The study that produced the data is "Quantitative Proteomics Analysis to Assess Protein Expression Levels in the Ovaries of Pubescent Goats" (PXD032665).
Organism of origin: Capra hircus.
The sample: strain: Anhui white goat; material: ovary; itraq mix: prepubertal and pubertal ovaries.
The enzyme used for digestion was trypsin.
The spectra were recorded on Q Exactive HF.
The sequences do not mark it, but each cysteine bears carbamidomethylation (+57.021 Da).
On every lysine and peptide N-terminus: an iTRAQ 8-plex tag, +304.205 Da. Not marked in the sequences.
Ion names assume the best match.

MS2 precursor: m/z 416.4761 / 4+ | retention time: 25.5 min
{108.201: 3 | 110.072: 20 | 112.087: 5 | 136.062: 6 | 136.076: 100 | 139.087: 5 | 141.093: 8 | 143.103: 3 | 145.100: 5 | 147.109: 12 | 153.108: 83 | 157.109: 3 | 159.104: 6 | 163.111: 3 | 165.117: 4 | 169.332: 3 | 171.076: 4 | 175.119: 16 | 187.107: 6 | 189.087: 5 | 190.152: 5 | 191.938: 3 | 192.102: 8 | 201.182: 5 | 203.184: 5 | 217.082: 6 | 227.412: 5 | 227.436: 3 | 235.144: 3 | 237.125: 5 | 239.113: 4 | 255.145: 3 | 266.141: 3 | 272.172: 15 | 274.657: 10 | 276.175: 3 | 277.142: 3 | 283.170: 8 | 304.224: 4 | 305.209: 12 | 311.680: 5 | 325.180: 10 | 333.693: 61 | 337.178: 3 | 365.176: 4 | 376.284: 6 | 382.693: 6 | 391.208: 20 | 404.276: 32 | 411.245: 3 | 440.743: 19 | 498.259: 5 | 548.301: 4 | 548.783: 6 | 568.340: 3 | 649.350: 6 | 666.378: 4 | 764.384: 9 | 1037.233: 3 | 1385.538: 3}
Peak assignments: imm(H) at 110.072, imm(R-17) at 112.087, imm(Y) at 136.076, y1-18 at 157.109, y1 at 175.119, internal TD-28 at 189.087, internal TD at 217.082, internal TH at 239.113, y2-17 at 255.145, y2 at 272.172, y4-17^2+ at 274.657, y4^2+ at 283.170, y5-17^2+ at 325.180, y5^2+ at 333.693, a1 at 376.284, y6-17^2+ at 382.693, y6^2+ at 391.208, b1 at 404.276, y3-17 at 411.245, y7^2+ at 440.743, y8^2+ at 498.259, y4-17 at 548.301, y9^2+ at 548.783, y5-17 at 649.350, y5 at 666.378, y6-17 at 764.384
Peptide: VYTDVN(deam)THRPR, 99%
Formula: C65[13C]7H115N22[15N]O22; Monoisotopic mass: 1661.8792 Da; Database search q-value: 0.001